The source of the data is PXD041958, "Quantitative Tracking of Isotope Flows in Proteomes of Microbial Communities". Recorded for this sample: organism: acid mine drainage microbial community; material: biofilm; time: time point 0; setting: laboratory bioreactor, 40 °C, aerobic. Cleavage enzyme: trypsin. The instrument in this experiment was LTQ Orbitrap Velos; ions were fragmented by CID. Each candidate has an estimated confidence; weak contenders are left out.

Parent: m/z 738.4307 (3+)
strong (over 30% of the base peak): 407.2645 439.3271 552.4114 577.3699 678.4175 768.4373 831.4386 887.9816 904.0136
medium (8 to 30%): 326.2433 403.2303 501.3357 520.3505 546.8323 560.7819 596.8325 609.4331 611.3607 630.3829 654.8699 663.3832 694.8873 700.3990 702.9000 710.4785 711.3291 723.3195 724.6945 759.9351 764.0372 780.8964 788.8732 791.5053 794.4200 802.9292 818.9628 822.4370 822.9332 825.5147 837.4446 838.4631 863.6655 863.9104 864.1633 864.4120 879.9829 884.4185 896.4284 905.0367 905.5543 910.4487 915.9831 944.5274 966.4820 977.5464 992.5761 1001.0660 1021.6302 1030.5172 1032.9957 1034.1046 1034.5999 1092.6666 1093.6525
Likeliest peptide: VILLIGTDPVAESNITGLFLK
Confidence: confident
Competing matches: none
Theoretical neutral mass: 2212.2719 Da
Precursor error: -0.7 ppm
Share of listed intensity explained: 52%
Cleavages seen: 15 of 20
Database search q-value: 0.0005
Fragment assignments:
b3: 326.2433
y3: 407.2645
b4: 439.3271
y4: 520.3505
b5: 552.4114
y5: 577.3699
y11++: 596.8325
b6: 609.4331
y6: 678.4175
y13++: 694.8873
b7: 710.4785
y7: 791.5053
y15-NH3++: 794.4200
y15++: 802.9292
y16-H2O++: 822.4370
y16-NH3++: 822.9332
b8: 825.5147
y16++: 831.4386
y17++: 887.9816
y18++: 944.5274
y9: 992.5761
y19++: 1001.0660
b10: 1021.6302
b11: 1092.6666